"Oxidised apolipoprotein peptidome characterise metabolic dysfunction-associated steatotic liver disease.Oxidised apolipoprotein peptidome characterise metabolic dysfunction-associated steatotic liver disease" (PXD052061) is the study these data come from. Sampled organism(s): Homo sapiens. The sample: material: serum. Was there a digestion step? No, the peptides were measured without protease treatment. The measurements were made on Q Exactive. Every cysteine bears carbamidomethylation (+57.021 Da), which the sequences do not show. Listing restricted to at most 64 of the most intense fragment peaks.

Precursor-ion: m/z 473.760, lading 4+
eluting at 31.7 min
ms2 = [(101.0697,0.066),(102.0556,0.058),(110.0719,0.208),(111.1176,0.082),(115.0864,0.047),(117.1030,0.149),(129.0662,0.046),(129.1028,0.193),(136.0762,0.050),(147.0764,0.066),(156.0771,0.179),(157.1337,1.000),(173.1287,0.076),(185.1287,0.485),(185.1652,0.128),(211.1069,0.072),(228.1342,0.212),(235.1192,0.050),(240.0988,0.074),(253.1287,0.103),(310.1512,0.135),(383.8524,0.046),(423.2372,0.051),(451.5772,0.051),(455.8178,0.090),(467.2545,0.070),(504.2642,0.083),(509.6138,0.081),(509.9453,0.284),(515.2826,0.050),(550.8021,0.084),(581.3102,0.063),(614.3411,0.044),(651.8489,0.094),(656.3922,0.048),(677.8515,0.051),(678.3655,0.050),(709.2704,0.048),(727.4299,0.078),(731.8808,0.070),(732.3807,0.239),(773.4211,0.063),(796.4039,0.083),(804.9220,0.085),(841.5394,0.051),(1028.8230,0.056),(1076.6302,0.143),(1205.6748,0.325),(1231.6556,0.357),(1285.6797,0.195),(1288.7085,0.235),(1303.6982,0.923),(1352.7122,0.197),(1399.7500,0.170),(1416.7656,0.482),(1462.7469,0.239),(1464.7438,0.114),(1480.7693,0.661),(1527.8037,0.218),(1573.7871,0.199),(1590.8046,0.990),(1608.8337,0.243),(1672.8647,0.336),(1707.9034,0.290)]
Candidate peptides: {"ALVQQM[+15.9949]EQLRQKLGPH": 0.99}
Mods: oxidation on M6 | Formula: C81H138N26O24S | Calculated mass: 1891.0098 Da | Backbone bonds with an ion: 10 of 15 | From protein: Apolipoprotein A-IV (APOA4, P06727) | Location: 317-332 | Species: Homo sapiens | Order not shown by the fragments: A1-L2, Q8-K12
Annotated peaks: 101.0697 = immonium Q; 102.0556 = immonium E; 110.0719 = immonium H; 156.0771 = y1; 157.1337 = a2; 185.1287 = b2; 228.1342 = int. VQ; 235.1192 = y2-H2O; 253.1287 = y2; 310.1512 = y3; 423.2372 = y4; 451.5772 = y11+++; 731.8808 = y12-H2O++; 732.3807 = y12-NH3++; 796.4039 = y13-NH3++; 804.9220 = y13++; 1076.6302 = y9; 1205.6748 = y10; 1288.7085 = y11-CH4SO; 1352.7122 = y11; 1416.7656 = y12-CH4SO; 1462.7469 = y12-H2O; 1480.7693 = y12; 1590.8046 = y13-H2O; 1608.8337 = y13; 1707.9034 = y14